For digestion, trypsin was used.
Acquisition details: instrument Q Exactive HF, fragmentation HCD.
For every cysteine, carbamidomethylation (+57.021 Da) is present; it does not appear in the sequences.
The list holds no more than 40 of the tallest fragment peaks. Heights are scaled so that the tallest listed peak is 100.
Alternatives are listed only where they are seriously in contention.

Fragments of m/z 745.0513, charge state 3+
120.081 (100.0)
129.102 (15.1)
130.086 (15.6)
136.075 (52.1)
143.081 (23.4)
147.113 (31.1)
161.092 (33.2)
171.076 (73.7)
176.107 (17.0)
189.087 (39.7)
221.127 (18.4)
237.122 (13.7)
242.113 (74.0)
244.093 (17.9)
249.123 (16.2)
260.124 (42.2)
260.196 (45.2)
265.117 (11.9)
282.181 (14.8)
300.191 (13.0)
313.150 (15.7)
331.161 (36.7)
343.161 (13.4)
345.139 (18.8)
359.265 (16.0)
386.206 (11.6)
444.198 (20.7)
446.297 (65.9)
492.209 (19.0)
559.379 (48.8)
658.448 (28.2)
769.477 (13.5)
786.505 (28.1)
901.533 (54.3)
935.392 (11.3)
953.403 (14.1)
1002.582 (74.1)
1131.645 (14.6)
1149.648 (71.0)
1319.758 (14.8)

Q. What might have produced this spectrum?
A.
  STAAMSTYTGIFTDQVLSVLK | 0.99

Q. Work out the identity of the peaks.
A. {"120.08": "F immonium", "129.10": "y1-H2O", "130.09": "y1-NH3", "136.08": "Y immonium", "143.08": "AA internal", "147.11": "y1", "161.09": "a2", "171.08": "b2-H2O", "189.09": "b2", "221.13": "FT-CO internal", "237.12": "TY-CO internal", "242.11": "b3-H2O", "244.09": "DQ internal", "249.12": "FT internal", "260.12": "b3", "260.20": "y2", "265.12": "TY internal", "282.18": "VLS-H2O internal", "300.19": "VLS internal", "313.15": "b4-H2O", "331.16": "b4", "343.16": "DQV internal", "345.14": "TDQ internal", "359.27": "y3", "446.30": "y4", "492.21": "FTDQ internal", "559.38": "y5", "658.45": "y6", "769.48": "y7-NH3", "786.51": "y7", "901.53": "y8", "953.40": "b10-H2O", "1002.58": "y9", "1131.65": "y10-H2O", "1149.65": "y10", "1319.76": "y12"}

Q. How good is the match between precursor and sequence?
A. The calculated m/z equals 745.0522; accordingly, the error equals -1.2 ppm.

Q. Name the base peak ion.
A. The ion F immonium accounts for m/z 120.081: the immonium ion of phenylalanine.

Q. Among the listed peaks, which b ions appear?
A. b2, b3 and b4.

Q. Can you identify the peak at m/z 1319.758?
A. m/z: 1319.758 | Ion: y12 | Description: the last 12 residues (GIFTDQVLSVLK), charge 1+